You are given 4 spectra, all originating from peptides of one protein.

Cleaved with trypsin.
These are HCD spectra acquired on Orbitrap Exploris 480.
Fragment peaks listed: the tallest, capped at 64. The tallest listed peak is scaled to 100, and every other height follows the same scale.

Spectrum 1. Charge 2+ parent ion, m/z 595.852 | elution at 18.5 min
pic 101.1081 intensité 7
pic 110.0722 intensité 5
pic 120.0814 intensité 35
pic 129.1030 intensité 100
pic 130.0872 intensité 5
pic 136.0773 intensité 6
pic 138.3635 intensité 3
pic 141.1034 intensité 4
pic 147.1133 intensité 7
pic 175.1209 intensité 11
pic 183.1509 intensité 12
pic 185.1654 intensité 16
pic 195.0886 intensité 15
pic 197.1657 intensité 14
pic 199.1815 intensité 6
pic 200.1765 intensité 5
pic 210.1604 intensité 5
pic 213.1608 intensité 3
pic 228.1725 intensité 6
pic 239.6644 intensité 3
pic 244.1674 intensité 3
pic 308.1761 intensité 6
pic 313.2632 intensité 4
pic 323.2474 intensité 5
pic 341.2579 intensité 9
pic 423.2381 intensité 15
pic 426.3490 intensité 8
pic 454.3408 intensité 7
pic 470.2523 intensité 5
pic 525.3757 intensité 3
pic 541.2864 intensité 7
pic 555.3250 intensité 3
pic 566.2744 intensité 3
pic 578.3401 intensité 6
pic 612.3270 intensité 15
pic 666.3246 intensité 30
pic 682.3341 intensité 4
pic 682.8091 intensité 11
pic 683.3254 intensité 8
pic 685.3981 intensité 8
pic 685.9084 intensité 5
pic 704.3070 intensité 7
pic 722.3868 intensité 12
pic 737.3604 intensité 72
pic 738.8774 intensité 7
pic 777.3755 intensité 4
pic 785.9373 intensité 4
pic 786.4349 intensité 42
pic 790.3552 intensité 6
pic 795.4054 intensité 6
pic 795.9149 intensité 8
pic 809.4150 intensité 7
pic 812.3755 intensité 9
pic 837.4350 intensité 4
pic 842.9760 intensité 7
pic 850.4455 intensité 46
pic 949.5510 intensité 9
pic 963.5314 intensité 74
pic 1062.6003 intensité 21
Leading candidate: KVLIAAGDTFR [99%]
Fragment annotation:
- 963.5314: y(9)+
- 737.3604: y(7)+
- 850.4455: y(8)+
- 120.0814: immonium F
- 666.3246: y(6)+
- 1062.6003: y(10)+
- 185.1654: internal VL-CO
- 423.2381: y(3)+
- 175.1209: y(1)+
- 341.2579: b(3)+
- 426.3490: a(4)+
- 101.1081: a(1)+
- 454.3408: b(4)+
- 228.1725: b(2)+
- 210.1604: b(2)-H2O+
- 323.2474: b(3)-H2O+
- 200.1765: a(2)+
- 313.2632: a(3)+
- 213.1608: internal VL
- 525.3757: b(5)+

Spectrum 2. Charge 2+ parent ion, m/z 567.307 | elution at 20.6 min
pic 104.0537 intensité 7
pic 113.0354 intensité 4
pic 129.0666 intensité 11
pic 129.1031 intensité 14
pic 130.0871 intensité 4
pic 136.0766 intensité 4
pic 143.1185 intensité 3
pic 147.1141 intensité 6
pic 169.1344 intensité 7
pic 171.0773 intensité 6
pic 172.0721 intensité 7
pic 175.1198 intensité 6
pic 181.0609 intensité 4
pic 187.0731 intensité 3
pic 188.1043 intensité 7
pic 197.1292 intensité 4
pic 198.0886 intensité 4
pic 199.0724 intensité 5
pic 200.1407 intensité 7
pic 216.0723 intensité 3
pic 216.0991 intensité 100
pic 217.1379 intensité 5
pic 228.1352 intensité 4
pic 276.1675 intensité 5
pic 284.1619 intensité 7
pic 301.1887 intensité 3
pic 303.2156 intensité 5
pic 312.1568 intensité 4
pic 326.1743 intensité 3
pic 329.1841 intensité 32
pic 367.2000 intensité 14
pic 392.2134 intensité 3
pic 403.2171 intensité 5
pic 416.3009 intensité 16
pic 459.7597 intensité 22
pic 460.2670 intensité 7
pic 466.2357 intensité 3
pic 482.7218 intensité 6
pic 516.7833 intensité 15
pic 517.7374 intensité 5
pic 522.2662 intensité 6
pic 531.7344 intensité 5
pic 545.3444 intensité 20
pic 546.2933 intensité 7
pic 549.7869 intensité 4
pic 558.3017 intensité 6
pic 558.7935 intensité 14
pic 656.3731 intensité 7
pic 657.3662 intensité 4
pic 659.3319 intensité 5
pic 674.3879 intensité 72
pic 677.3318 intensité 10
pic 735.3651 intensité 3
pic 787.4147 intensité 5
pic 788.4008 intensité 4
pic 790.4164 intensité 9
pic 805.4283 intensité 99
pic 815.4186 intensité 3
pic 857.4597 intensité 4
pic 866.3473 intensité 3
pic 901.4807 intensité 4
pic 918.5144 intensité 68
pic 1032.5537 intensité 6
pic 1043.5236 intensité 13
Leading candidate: TNLMEELRK [99%]
Fragment annotation:
- 216.0991: b(2)+
- 805.4283: y(6)+
- 674.3879: y(5)+
- 918.5144: y(7)+
- 329.1841: b(3)+
- 459.7597: y(7)++
- 545.3444: y(4)+
- 416.3009: y(3)+
- 516.7833: y(8)++
- 129.1031: y(1)-H2O+
- 558.7935: parent-NH3++
- 104.0537: immonium M
- 188.1043: a(2)+
- 656.3731: y(5)-H2O+
- 200.1407: internal NL-CO
- 147.1141: y(1)+
- 1032.5537: y(8)+
- 558.3017: parent-H2O++
- 403.2171: y(6)++
- 199.0724: b(2)-NH3+
- 303.2156: y(2)+
- 787.4147: y(6)-H2O+
- 312.1568: b(3)-NH3+
- 198.0886: b(2)-H2O+
- 657.3662: y(5)-NH3+
- 130.0871: y(1)-NH3+
- 788.4008: y(6)-NH3+
- 901.4807: y(7)-NH3+
- 228.1352: internal NL
- 301.1887: a(3)+

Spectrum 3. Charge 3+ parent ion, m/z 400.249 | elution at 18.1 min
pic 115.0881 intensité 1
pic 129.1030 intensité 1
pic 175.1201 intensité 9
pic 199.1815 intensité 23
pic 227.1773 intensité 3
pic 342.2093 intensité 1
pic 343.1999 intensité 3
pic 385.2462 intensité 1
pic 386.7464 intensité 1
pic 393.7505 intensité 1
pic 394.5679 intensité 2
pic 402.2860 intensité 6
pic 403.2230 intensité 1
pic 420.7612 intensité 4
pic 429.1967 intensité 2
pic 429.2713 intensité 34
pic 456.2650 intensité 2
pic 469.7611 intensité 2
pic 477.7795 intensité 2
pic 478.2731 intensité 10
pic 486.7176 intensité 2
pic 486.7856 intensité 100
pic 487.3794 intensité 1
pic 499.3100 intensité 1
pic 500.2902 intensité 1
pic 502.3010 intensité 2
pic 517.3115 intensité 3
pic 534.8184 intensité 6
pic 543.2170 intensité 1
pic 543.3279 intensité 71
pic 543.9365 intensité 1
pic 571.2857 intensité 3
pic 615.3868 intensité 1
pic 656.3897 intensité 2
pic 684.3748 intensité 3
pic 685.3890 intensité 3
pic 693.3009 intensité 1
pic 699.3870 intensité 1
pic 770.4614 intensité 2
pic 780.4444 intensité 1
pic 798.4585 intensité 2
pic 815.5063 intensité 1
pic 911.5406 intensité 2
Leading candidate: LLDALRDKVR [99%]
Fragment annotation:
- 486.7856: y(8)++
- 543.3279: y(9)++
- 429.2713: y(7)++
- 199.1815: a(2)+
- 478.2731: y(8)-NH3++
- 175.1201: y(1)+
- 534.8184: y(9)-NH3++
- 402.2860: y(3)+
- 420.7612: y(7)-NH3++
- 343.1999: internal DKV
- 227.1773: b(2)+
- 517.3115: y(4)+
- 477.7795: y(8)-H2O++
- 656.3897: y(5)-NH3+
- 500.2902: y(4)-NH3+
- 393.7505: y(6)++

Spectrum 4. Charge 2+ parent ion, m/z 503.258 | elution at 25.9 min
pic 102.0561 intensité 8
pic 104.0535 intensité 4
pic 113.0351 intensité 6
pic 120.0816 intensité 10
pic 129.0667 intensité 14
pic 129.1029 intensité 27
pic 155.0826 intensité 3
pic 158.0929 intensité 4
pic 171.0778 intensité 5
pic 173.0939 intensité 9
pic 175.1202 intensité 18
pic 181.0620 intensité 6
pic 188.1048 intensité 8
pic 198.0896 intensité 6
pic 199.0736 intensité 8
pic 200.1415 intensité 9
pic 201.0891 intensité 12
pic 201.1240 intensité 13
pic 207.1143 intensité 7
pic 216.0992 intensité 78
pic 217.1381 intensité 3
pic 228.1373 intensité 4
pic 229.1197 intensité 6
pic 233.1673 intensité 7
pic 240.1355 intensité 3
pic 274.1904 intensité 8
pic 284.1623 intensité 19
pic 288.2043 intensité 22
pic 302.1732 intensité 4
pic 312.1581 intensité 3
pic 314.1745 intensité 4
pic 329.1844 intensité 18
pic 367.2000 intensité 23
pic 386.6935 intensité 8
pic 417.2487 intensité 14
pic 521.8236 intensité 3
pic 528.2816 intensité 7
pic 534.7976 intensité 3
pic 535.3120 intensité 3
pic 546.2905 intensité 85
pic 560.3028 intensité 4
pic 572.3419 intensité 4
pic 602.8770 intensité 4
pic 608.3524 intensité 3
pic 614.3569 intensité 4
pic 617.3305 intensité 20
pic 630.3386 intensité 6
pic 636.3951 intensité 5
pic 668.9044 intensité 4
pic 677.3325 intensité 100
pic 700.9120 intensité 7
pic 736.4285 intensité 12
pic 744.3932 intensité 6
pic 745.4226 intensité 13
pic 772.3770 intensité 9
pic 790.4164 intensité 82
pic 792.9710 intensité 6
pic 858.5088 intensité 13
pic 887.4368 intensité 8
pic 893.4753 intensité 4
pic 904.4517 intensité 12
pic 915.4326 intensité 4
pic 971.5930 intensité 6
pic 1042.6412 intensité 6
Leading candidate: TNLMEELR [99%]
Fragment annotation:
- 677.3325: y(5)+
- 546.2905: y(4)+
- 790.4164: y(6)+
- 216.0992: b(2)+
- 288.2043: y(2)+
- 175.1202: y(1)+
- 329.1844: b(3)+
- 417.2487: y(3)+
- 200.1415: internal NL-CO
- 188.1048: a(2)+
- 102.0561: immonium E
- 199.0736: b(2)-NH3+
- 887.4368: y(7)-NH3+
- 528.2816: y(4)-H2O+
- 198.0896: b(2)-H2O+
- 158.0929: y(1)-NH3+
- 228.1373: internal NL
- 104.0535: immonium M
- 312.1581: b(3)-NH3+
Probably mixed in: VEAELAEKTAILKDVEVR (4+), giving b(2)+ 229.1197, y(2)+ 274.1904, y(5)+ 617.3305, y(6)+ 745.4226, y(7)+ 858.5088, y(8)+ 971.5930

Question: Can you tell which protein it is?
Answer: Signal recognition particle receptor FtsY (ftsY, A0A4P6HQR4, Solidesulfovibrio carbinolicus).

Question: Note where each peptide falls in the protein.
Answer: LLDALRDKVR (235-244), KVLIAAGDTFR (308-318), TNLMEELR (376-383), TNLMEELRK (376-384).

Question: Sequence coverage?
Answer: 30/481 residues (6%).